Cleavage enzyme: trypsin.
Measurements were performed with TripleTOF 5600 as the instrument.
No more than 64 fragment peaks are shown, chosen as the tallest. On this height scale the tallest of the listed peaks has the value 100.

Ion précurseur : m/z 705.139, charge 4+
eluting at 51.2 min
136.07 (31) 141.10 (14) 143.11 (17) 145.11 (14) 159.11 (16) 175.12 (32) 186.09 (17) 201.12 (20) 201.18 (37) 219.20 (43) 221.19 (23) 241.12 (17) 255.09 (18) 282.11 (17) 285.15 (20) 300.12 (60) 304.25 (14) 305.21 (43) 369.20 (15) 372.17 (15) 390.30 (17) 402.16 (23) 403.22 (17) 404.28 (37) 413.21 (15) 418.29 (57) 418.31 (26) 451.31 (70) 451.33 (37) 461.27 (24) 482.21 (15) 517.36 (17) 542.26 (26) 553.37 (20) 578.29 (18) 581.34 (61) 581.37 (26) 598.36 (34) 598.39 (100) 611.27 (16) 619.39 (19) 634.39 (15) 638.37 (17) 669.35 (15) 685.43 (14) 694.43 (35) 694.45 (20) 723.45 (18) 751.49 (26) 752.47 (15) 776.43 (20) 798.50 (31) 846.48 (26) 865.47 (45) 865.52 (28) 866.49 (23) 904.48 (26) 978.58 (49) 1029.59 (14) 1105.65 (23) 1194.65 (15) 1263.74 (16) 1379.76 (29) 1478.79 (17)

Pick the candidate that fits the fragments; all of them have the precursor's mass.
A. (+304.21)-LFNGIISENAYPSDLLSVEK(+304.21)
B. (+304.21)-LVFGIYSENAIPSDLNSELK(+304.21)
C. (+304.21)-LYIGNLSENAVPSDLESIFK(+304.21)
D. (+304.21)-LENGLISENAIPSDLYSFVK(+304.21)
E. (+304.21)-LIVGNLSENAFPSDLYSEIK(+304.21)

It is C, (+304.21)-LYIGNLSENAVPSDLESIFK(+304.21). b and y ions that find a matching peak: 2 for A, 3 for B, 10 for C, 2 for D and 2 for E.

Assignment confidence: 0.99
Fragment ions: 136.07 -> imm Y; 390.30 -> a1; 402.16 -> int(SENA); 418.29 -> b1; 451.31 -> y1; 553.37 -> a2; 598.39 -> y2; 694.45 -> b3; 798.50 -> y4; 865.52 -> b5; 978.58 -> b6; 1194.65 -> b8; 1379.76 -> b10; 1478.79 -> b11